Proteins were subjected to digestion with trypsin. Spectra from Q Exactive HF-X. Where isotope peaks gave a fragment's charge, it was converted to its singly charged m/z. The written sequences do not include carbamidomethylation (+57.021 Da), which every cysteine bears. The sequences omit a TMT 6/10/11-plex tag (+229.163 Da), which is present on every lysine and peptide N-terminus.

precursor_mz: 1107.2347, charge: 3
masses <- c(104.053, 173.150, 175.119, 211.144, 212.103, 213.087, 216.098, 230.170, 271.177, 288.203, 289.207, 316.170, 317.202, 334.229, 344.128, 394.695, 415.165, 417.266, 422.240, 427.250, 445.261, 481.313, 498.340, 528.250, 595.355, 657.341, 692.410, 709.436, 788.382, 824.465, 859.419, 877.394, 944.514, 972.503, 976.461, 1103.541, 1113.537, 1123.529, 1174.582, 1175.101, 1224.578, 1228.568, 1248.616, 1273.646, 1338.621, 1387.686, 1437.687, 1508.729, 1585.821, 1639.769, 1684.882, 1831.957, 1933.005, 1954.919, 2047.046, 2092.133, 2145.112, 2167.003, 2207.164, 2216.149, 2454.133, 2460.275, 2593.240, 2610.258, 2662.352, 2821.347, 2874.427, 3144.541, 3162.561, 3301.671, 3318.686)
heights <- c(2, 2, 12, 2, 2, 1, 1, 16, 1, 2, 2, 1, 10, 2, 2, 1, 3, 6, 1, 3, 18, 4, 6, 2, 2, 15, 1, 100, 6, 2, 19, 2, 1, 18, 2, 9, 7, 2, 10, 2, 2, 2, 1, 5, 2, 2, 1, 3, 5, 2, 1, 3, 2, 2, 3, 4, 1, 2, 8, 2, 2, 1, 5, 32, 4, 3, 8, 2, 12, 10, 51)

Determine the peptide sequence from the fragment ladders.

Precursor neutral mass is 3318.682 Da (m/z 1107.2347, charge state 3+).

The y ions, taken from the C-terminus, build up from water plus a proton (19.018):
y1 175.119: +156.101 = R
y2 288.203: +113.084 = L/I
y4 498.340: +210.137 = a mass that would fit L/I + P
y6 709.436: +211.096 = a mass that would fit N + P
y7 824.465: +115.029 = D
y9 1113.537: +289.072 = a mass that would fit C(+57.02) + E
y10 1228.568: +115.031 = D
y11 1585.821: +357.253 = K(+229.16)
y12 1684.882: +99.061 = V
y13 1831.957: +147.075 = F
y14 1933.005: +101.048 = T
y15 2047.046: +114.041 = N
The last y ion falls 1272.64 short of MH+, which corresponds to a stretch of undetermined residues

Series: b; read from: N-terminus; start: a proton (1.007):
b1 317.202: +316.195 = S with the terminal +229.16
b2 445.261: +128.059 = Q
b4 657.341: +212.080 = a mass that would fit D + P
b5 788.382: +131.041 = M
b6 859.419: +71.037 = A
b7 972.503: +113.084 = L/I
b8 1103.541: +131.038 = M
b9 1174.582: +71.041 = A
b10 1273.646: +99.064 = V
b11 1387.686: +114.040 = N
b? 2092.133: +704.447 = a stretch of undetermined residues
b? 2207.164: +115.031 = D

These steps get as far as SQ[gap 212.080]MALMAVNTFVKD[gap 289.072]D[gap 211.096][gap 210.137]LR, leaving the gaps open. Any L could be I.

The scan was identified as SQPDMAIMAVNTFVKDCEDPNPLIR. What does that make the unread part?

PD weighs 212.080, for the gap of 212.080.
C[Carbamidomethyl]E weighs 289.073, for the gap of 289.072.
PN weighs 211.096, for the gap of 211.096.
PL weighs 210.137, for the gap of 210.137.
Peptide mass: 3318.682 Da (calculated).

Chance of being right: 99%
Assigned peaks: 104.053: imm M | 175.119: y1 | 211.144: int(PL) | 212.103: int(PN) | 213.087: int(PD) | 216.098: int(NT) | 230.170: cleaved tag | 271.177: y2-NH3 | 288.203: y2 | 289.207: a1 | 316.170: int(MAI) | 317.202: b1 | 344.128: int(PDM) | 415.165: int(PDMA) | 417.266: a2 | 422.240: int(PNPL) | 427.250: b2-H2O | 445.261: b2 | 481.313: y4-NH3 | 498.340: y4 | 528.250: int(PDMAI) | 595.355: y5-NH3 | 657.341: b4 | 692.410: y6-NH3 | 709.436: y6 | 788.382: b5 | 824.465: y7 | 859.419: b6 | 944.514: a7 | 972.503: b7 | 1103.541: b8 | 1113.537: y9 | 1174.582: b9 | 1175.101: b17-H2O²⁺ | 1228.568: y10 | 1248.616: b18²⁺ | 1273.646: b10 | 1387.686: b11 | 1585.821: y11 | 1684.882: y12 | 1831.957: y13 | 1933.005: y14 | 2047.046: y15 | 2092.133: b15 | 2207.164: b16 | 2593.240: b19-H2O